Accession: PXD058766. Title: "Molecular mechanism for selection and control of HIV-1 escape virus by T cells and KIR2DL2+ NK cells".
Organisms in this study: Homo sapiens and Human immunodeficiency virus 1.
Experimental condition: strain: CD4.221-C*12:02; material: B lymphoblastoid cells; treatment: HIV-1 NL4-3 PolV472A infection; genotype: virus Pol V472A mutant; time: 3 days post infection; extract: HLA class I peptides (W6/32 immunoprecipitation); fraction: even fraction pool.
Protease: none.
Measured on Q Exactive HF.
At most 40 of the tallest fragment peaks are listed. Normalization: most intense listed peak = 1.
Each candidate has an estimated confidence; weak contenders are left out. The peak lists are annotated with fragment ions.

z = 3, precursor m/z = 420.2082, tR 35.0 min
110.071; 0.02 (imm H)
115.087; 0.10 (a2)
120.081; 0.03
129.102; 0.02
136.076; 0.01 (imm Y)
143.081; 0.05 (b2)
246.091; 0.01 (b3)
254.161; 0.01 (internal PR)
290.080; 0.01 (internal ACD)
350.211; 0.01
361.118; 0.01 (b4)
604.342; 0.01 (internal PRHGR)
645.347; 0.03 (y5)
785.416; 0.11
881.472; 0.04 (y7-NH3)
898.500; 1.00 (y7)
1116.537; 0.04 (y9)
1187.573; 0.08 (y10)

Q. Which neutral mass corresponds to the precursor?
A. The calculation (m/z − 1.00728) × 3 returns 1257.603 Da.

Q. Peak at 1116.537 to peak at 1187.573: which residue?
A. It works out to 71.036, which fits alanine (A) (residue mass 71.037).

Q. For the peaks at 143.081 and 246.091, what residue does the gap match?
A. gap=103.010; residue=cysteine (C); residue mass=103.009

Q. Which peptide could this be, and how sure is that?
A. AACDPRHGRYL
Est. probability: 0.99
Alternatives: n/a

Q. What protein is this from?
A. Tubulin beta-3 chain (TUBB3, Q13509, Homo sapiens), residues 301 to 311 (shared; other genes: 7).

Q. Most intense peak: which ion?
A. Ion y7 is the peak at m/z 898.500: the last 7 residues (PRHGRYL), charge 1+.

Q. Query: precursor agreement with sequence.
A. The calculated m/z comes out at 420.2085, for an error of -0.7 ppm.

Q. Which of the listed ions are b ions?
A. b2, b3 and b4.